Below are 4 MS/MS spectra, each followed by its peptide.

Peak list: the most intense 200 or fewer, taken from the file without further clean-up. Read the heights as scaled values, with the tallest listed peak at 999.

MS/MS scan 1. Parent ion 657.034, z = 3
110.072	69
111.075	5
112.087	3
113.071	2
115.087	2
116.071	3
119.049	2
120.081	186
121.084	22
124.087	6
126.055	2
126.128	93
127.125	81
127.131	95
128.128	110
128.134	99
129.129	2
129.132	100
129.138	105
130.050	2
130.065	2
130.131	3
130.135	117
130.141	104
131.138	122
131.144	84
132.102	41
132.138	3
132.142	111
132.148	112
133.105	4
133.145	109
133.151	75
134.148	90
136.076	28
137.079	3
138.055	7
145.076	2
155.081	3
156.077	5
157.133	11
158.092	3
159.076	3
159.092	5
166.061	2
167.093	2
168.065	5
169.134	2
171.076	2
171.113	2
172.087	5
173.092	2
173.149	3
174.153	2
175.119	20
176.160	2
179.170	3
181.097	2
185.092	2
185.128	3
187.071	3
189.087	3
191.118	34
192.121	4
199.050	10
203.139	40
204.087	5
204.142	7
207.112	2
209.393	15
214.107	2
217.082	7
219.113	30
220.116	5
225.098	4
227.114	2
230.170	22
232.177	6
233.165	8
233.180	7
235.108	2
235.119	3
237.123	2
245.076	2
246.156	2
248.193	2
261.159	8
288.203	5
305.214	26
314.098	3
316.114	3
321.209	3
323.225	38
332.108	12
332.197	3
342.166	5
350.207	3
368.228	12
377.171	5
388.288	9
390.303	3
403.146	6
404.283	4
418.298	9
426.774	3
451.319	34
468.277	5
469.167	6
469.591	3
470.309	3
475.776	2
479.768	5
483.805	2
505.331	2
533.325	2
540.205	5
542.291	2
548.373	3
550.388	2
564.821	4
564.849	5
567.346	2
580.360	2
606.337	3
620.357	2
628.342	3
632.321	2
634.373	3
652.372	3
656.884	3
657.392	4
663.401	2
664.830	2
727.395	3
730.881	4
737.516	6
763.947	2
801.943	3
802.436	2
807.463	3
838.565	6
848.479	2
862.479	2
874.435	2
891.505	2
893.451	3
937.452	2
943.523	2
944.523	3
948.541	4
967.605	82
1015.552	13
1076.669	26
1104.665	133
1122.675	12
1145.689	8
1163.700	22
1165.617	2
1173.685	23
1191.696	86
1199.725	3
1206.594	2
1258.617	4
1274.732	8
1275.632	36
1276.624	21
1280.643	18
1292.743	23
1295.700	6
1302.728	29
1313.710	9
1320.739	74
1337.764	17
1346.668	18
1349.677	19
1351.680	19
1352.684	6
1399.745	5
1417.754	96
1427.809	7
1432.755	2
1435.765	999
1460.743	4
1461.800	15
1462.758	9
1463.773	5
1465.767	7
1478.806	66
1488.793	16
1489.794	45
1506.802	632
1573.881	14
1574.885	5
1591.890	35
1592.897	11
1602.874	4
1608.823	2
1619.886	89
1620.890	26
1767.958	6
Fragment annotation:
203.139 → y2+
350.207 → y3+
737.516 → b1+
838.565 → b2+
967.605 → b3+
1104.665 → b4+
1191.696 → b5+
1320.739 → b6+
1435.765 → b7+
1506.802 → b8+
1619.886 → b9+
185.128 → y2-H2O+
332.197 → y3-H2O+
1173.685 → b5-H2O+
1302.728 → b6-H2O+
1417.754 → b7-H2O+
1488.793 → b8-H2O+
1602.874 → b9-NH3+
1076.669 → a4+
1163.700 → a5+
1292.743 → a6+
1478.806 → a8+
1591.890 → a9+
159.076 → int(DA-CO)
187.071 → int(DA)
189.087 → int(SE-CO)
191.118 → int(FA-CO)
217.082 → int(SE)
219.113 → int(FA)
225.098 → int(HS)
233.165 → int(LF-CO)
245.076 → int(ED)
261.159 → int(LF)
314.098 → int(SED-H2O)
316.114 → int(EDA)
332.108 → int(SED)
403.146 → int(SEDA)
469.167 → int(HSED)
110.072 → imm(H)
120.081 → imm(F)
305.214 → intact tag
126.128 → reporter
127.125 → reporter
127.131 → reporter
128.128 → reporter
128.134 → reporter
129.129 → reporter
129.132 → reporter
129.138 → reporter
130.131 → reporter
130.135 → reporter
130.141 → reporter
131.138 → reporter
131.144 → reporter
132.138 → reporter
132.142 → reporter
132.148 → reporter
133.145 → reporter
133.151 → reporter
134.148 → reporter
111.075 → imm(H) 13C
121.084 → imm(F) 13C
192.121 → int(FA-CO) 13C
204.142 → y2+ 13C
220.116 → int(FA) 13C
1592.897 → a9+ 13C
1620.890 → b9+ 13C
Peptide candidates:
1. [TMTpro]-K[TMTpro]TEHSEDALFAL 0.99

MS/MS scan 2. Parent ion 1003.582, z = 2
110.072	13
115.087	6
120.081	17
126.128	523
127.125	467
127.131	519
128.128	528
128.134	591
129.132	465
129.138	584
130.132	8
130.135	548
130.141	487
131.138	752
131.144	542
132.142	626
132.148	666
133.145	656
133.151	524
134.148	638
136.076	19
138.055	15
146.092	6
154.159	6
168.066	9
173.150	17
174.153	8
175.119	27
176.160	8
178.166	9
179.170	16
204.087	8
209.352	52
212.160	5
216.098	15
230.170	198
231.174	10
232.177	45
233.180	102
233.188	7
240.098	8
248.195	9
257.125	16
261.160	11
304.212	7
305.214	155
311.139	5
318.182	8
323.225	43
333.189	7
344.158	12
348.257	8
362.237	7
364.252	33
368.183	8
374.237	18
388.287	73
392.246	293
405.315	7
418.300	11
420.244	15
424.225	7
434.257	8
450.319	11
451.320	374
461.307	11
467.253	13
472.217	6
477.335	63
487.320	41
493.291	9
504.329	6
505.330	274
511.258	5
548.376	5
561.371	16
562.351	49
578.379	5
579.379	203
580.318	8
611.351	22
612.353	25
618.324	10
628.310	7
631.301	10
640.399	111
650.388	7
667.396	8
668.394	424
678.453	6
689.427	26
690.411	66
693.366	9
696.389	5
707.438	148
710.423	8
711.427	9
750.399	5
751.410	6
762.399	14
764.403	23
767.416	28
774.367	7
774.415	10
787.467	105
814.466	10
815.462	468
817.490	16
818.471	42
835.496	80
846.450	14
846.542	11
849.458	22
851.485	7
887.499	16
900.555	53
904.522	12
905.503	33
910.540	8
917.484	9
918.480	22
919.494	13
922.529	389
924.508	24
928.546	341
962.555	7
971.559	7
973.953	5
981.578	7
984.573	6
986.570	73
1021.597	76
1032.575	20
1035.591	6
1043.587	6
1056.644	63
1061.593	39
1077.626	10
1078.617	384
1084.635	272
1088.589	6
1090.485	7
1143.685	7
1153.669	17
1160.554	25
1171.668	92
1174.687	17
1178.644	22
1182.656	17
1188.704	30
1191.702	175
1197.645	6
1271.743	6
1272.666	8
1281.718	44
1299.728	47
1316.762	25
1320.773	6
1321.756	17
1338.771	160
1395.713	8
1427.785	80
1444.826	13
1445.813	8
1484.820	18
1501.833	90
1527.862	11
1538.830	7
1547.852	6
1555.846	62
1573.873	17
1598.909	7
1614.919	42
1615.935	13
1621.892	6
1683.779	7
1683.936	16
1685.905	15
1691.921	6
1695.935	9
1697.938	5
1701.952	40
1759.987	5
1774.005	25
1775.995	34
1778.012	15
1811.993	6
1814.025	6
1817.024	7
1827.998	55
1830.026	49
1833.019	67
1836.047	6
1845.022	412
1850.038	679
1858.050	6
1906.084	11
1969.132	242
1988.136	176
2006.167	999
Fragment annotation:
451.320 → y1+
579.379 → y2+
707.438 → y3+
835.496 → y4+
922.529 → y5+
1021.597 → y6+
1078.617 → y7+
1191.702 → y8+
1338.771 → y9+
1501.833 → y10+
1614.919 → y11+
392.246 → b1+
505.330 → b2+
668.394 → b3+
815.462 → b4+
928.546 → b5+
1084.635 → b7+
1171.668 → b8+
1299.728 → b9+
1427.785 → b10+
1555.846 → b11+
561.371 → y2-H2O+
562.351 → y2-NH3+
689.427 → y3-H2O+
690.411 → y3-NH3+
817.490 → y4-H2O+
818.471 → y4-NH3+
904.522 → y5-H2O+
905.503 → y5-NH3+
1061.593 → y7-NH3+
1484.820 → y10-NH3+
487.320 → b2-H2O+
650.388 → b3-H2O+
910.540 → b5-H2O+
1281.718 → b9-H2O+
1538.830 → b11-NH3+
364.252 → a1+
477.335 → a2+
640.399 → a3+
787.467 → a4+
900.555 → a5+
1056.644 → a7+
2006.167 → p+
216.098 → int(SQ)
257.125 → int(QQ)
261.160 → int(FL)
311.139 → int(YF)
318.182 → int(FLG)
344.158 → int(SQQ)
424.225 → int(LYF)
472.217 → int(SQQQ)
120.081 → imm(F)
136.076 → imm(Y)
305.214 → intact tag
126.128 → reporter
127.125 → reporter
127.131 → reporter
128.128 → reporter
128.134 → reporter
129.132 → reporter
129.138 → reporter
130.132 → reporter
130.135 → reporter
130.141 → reporter
131.138 → reporter
131.144 → reporter
132.142 → reporter
132.148 → reporter
133.145 → reporter
133.151 → reporter
134.148 → reporter
1615.935 → y11+ 13C
Peptide candidates:
1. [TMTpro]-SLYFLGVSQQQK[TMTpro] 0.99

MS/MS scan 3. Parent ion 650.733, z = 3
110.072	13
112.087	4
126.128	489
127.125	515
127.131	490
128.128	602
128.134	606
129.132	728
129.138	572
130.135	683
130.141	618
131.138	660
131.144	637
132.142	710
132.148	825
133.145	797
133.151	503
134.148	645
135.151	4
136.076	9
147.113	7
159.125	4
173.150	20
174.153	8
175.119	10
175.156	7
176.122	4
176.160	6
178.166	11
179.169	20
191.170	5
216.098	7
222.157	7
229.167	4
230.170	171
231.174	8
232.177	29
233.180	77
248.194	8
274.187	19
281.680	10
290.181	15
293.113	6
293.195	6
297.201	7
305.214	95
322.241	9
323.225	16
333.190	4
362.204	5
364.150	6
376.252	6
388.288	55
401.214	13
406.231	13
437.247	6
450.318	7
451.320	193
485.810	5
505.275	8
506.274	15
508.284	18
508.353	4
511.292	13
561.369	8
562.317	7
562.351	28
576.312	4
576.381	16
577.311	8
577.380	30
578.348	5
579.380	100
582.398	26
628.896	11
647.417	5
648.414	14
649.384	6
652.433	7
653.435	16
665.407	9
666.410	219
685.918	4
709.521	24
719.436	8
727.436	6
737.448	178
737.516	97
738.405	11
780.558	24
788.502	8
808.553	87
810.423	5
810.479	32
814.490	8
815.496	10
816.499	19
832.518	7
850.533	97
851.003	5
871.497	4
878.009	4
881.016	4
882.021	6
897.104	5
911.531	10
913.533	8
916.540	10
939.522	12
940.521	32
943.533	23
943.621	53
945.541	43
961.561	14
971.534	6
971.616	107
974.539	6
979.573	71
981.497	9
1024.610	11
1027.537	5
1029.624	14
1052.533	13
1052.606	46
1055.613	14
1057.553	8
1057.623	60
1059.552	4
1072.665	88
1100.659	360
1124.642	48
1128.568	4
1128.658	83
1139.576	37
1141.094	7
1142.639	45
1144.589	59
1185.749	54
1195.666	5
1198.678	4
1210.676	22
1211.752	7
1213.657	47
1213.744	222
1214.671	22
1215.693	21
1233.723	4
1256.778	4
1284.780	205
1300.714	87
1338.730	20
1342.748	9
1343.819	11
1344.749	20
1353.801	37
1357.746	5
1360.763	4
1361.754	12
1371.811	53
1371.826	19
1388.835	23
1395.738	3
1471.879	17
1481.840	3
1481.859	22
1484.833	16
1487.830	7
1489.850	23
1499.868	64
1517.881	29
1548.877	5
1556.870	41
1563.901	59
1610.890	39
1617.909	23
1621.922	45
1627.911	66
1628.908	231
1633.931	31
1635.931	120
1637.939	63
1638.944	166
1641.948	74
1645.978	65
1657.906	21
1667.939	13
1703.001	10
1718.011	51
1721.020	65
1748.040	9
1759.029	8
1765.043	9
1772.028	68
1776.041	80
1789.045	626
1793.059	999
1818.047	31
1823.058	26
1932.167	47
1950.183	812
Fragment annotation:
451.320 → y1+
579.380 → y2+
666.410 → y3+
737.448 → y4+
850.533 → y5+
979.573 → y6+
1142.639 → y7+
737.516 → b1+
808.553 → b2+
971.616 → b3+
1100.659 → b4+
1213.744 → b5+
1284.780 → b6+
1371.811 → b7+
1499.868 → b8+
561.369 → y2-H2O+
562.351 → y2-NH3+
281.680 → y2-NH3++
719.436 → y4-H2O+
832.518 → y5-H2O+
961.561 → y6-H2O+
1195.666 → y8-H2O+
1353.801 → b7-H2O+
1481.859 → b8-H2O+
709.521 → a1+
780.558 → a2+
943.621 → a3+
1072.665 → a4+
1185.749 → a5+
1256.778 → a6+
1343.819 → a7+
1471.879 → a8+
1950.183 → p+
364.150 → int(AYE)
136.076 → imm(Y)
305.214 → intact tag
126.128 → reporter
127.125 → reporter
127.131 → reporter
128.128 → reporter
128.134 → reporter
129.132 → reporter
129.138 → reporter
130.135 → reporter
130.141 → reporter
131.138 → reporter
131.144 → reporter
132.142 → reporter
132.148 → reporter
133.145 → reporter
133.151 → reporter
134.148 → reporter
135.151 → reporter
Peptide candidates:
1. [TMTpro]-K[TMTpro]AYELASQK[TMTpro] 0.99

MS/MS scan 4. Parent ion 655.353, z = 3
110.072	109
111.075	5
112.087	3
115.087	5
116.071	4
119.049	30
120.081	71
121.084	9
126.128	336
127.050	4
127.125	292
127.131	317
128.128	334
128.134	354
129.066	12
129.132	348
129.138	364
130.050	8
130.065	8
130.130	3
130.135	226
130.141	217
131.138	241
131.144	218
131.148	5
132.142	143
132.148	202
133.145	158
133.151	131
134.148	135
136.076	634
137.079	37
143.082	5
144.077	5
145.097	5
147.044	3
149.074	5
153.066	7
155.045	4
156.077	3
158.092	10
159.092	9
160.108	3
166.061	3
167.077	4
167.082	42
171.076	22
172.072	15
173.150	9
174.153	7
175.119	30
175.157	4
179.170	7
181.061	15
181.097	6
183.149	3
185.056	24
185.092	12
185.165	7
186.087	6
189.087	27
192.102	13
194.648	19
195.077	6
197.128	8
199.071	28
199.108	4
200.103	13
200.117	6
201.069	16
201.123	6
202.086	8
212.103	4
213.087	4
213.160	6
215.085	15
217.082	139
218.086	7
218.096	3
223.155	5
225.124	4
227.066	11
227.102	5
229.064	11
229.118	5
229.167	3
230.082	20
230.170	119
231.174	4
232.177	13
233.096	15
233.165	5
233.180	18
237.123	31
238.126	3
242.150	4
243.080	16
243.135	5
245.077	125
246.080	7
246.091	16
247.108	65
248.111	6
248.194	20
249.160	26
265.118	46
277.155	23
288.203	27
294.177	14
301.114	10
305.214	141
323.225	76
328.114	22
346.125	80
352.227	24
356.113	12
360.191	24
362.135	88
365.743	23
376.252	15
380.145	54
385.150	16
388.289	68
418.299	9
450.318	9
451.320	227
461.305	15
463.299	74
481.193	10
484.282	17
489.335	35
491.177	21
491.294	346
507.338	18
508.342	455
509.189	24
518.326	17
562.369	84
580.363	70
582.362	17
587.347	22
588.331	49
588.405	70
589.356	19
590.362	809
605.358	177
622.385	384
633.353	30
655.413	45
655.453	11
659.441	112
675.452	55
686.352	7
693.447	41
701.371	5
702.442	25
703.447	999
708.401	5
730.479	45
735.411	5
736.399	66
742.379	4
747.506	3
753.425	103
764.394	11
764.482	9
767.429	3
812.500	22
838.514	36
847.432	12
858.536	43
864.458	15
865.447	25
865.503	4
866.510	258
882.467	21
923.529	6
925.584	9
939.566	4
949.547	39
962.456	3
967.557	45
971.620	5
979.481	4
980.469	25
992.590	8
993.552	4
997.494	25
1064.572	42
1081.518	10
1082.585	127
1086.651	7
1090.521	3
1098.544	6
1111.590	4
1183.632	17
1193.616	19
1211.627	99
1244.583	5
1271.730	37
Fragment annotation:
451.320 → y1+
508.342 → y2+
622.385 → y3+
753.425 → y4+
882.467 → y5+
997.494 → y6+
1098.544 → y7+
491.294 → b1+
590.362 → b2+
703.447 → b3+
866.510 → b4+
967.557 → b5+
1082.585 → b6+
1211.627 → b7+
605.358 → y3-NH3+
735.411 → y4-H2O+
736.399 → y4-NH3+
864.458 → y5-H2O+
865.447 → y5-NH3+
979.481 → y6-H2O+
980.469 → y6-NH3+
1081.518 → y7-NH3+
1244.583 → y8-NH3+
949.547 → b5-H2O+
1064.572 → b6-H2O+
1193.616 → b7-H2O+
463.299 → a1+
562.369 → a2+
675.452 → a3+
838.514 → a4+
939.566 → a5+
1183.632 → a7+
144.077 → int(NG-CO)
172.072 → int(NG)
185.165 → int(VI-CO)
189.087 → int(TD-CO)
199.071 → int(TD-H2O)
213.160 → int(VI)
217.082 → int(TD)
218.096 → int(MN-CO)
227.066 → int(DE-H2O)
237.123 → int(YT-CO)
245.077 → int(DE)
246.091 → int(MN)
247.108 → int(YT-H2O)
249.160 → int(IY-CO)
265.118 → int(YT)
277.155 → int(IY)
328.114 → int(TDE-H2O)
346.125 → int(TDE)
362.135 → int(YTD-H2O)
380.145 → int(YTD)
509.189 → int(YTDE)
136.076 → imm(Y)
159.092 → imm(W)
305.214 → intact tag
126.128 → reporter
127.125 → reporter
127.131 → reporter
128.128 → reporter
128.134 → reporter
129.132 → reporter
129.138 → reporter
130.130 → reporter
130.135 → reporter
130.141 → reporter
131.138 → reporter
131.144 → reporter
131.148 → reporter
132.142 → reporter
132.148 → reporter
133.145 → reporter
133.151 → reporter
134.148 → reporter
137.079 → imm(Y) 13C
218.086 → int(TD) 13C
238.126 → int(YT-CO) 13C
246.080 → int(DE) 13C
248.111 → int(YT-H2O) 13C
Peptide candidates:
1. [TMTpro]-WVIYTDEMNGK[TMTpro] 0.99

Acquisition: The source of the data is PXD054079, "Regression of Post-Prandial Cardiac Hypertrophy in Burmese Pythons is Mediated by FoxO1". Species sampled: Python bivittatus. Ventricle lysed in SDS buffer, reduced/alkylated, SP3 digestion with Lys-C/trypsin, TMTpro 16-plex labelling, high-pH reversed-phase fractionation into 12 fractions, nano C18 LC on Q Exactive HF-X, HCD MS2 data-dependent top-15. Digestion protease: trypsin. The mass spectrometer was Q Exactive HF-X. Note that fragments of known charge are reported as if singly charged.